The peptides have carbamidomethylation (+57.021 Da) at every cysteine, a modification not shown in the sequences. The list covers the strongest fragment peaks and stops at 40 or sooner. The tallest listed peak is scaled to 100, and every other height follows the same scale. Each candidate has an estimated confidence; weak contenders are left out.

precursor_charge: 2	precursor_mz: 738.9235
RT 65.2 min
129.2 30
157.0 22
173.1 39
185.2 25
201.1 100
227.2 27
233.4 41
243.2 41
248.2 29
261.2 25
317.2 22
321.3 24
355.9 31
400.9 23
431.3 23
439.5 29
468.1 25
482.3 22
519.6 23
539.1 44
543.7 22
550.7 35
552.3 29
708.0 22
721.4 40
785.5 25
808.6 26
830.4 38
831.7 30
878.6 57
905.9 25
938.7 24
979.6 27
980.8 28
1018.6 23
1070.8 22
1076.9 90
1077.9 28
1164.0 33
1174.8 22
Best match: AELSPTAPHILSLK (prob. 90%)
Chemical formula: C67H113N17O20; Precursor error: -1.6 ppm; Bonds covered: 5 of 13; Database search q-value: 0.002; Protein: Polyribonucleotide nucleotidyltransferase (pnp, Q9RSR1); Location: 550-563; Species: Deinococcus radiodurans; Measured neutral mass: 1475.832 Da
Explained peaks: 201.1 = b2, 1076.9 = y10, 878.6 = y8, 539.1 = y10 2+, 173.1 = a2, 1164.0 = y11, 129.2 = y1-H2O, 1077.9 = y10 isotope, 979.6 = y9

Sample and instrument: Sample organism: Deinococcus radiodurans R1 = ATCC 13939 = DSM 20539. Recorded for this sample: strain: R1 (ATCC 13939); material: whole-cell lysate; genotype: wild type; treatment: 8-oxoG-modified RNA bait; medium: TGY; time: harvested at OD600 0.8; extract: RNA affinity pull-down eluate. Proteins were subjected to digestion with trypsin. MS/MS fragmentation: HCD. Fragment tolerance: 0.5 m/z.